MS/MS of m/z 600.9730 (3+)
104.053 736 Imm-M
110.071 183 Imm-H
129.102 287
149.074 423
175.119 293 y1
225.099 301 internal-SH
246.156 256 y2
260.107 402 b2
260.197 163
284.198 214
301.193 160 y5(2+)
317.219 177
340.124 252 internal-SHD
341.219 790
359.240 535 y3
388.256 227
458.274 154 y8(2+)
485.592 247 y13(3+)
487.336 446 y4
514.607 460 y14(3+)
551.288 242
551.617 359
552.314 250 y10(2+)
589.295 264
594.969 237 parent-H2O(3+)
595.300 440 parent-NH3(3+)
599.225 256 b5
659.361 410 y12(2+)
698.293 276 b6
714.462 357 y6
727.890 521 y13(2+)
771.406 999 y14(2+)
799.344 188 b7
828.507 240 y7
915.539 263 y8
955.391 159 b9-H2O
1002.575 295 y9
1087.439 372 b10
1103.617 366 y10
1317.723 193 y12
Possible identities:
#1 MQSHDVTSSNINKIAR (prob. 99%)
PTMs: none
Formula: C73H125N25O26S
Theoretical neutral mass: 1799.8948 Da
Precursor error: +1.3 ppm
Explained intensity: 77%
Bonds covered: 14 of 15
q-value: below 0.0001
Protein match: site-specific DNA-methyltransferase (adenine-specific) (Amuc_1521, B2ULF5)
Residues whose order the peaks leave open: M1-Q2

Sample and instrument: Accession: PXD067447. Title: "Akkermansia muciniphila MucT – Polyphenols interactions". Biological source: Akkermansia muciniphila ATCC BAA-835. Enzyme: trypsin. Spectra from Orbitrap Exploris 480, fragmentation method HCD.